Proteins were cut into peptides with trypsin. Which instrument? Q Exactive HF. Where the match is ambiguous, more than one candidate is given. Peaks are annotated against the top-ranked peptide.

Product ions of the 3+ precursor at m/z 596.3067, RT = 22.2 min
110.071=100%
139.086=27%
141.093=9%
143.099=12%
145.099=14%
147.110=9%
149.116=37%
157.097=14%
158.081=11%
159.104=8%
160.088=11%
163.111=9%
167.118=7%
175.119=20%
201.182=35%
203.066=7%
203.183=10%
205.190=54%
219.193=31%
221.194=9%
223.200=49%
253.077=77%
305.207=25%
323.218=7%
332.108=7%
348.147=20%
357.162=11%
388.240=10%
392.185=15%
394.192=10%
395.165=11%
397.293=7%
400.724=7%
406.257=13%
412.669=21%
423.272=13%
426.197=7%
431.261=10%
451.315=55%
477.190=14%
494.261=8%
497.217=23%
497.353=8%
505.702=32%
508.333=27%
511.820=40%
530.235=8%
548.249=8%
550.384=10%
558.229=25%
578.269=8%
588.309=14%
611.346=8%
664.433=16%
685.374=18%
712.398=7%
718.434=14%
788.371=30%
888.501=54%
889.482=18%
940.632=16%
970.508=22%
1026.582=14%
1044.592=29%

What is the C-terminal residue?
Lysine, written K.

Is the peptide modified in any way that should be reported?
Yes. To report: an iTRAQ 8-plex tag on K13.

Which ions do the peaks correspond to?
451.315 y1 +K[iTRAQ8plex]; 550.384 y2 +V; 664.433 y3 +N; 395.165 b4; 558.229 b5 +Y; 348.147 b6^2 +H; 412.669 b7^2 +E; 477.190 b8^2 +E; 505.702 b9^2 +G; 530.235 a5; 110.071 imm H

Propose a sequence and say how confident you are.
HDAAYHEEGINVK[iTRAQ8plex] (near certain)

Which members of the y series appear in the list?
y1, y2 and y3.

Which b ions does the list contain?
b4, b5, b6, b7, b8 and b9.

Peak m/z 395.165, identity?
m/z: 395.165 | Ion: b4 | Description: the first 4 residues (HDAA), charge 1+